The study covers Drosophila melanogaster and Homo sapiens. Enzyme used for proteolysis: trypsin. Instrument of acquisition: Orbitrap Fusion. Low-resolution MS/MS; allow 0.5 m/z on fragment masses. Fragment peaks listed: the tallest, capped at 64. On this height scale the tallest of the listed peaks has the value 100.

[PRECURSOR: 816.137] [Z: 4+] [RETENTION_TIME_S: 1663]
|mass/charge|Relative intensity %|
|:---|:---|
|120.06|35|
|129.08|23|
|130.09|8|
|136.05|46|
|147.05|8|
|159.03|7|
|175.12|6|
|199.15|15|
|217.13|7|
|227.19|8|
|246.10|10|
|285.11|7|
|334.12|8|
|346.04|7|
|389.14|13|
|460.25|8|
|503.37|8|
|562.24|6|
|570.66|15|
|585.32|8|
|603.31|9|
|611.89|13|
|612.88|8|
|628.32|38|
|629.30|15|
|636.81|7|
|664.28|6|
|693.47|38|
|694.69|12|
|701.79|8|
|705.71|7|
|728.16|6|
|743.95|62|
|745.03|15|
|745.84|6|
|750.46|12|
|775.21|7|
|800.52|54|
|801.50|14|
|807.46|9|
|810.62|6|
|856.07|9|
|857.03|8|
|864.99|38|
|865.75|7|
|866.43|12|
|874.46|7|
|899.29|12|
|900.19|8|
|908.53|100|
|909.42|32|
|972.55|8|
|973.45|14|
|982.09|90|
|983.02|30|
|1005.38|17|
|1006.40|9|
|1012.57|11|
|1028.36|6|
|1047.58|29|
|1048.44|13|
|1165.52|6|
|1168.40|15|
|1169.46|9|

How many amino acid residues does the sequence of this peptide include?
It has 29 residues.

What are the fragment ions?
147.05: y1 +K, 389.14: y5, 460.25: y6 +A, 628.32: y8 +PA, 899.29: y10 +RD, 1028.36: y11 +E, 693.47: y14^2 +EEV, 743.95: y15^2 +T, 800.52: y16^2 +I, 864.99: y17^2 +E, 908.53: y18^2 +S, 982.09: y19^2 +F, 1047.58: y20^2 +M, 1012.57: y27^3, 227.19: b2 +IL, 775.21: b6, 1005.38: b8 +DD, 503.37: b8^2, 1168.40: b9 +Y, 129.08: y1-H2O, 856.07: y17-H2O^2, 199.15: a2, 120.06: F immonium, 136.05: Y immonium, 900.19: y10+i, 1006.40: b8+i, 1169.46: b9+i

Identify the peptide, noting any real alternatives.
ILKEYQDDYMFSEITEEVERDPAAGGGAK
Confidence: almost certain

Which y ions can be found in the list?
y1, y5, y6, y8, y10, y11, y14, y15, y16, y17, y18, y19, y20 and y27.

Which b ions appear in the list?
b2, b6, b8 and b9.

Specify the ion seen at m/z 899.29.
You are looking at y10 at m/z 899.29, which corresponds to the last 10 residues (RDPAAGGGAK), charge 1+.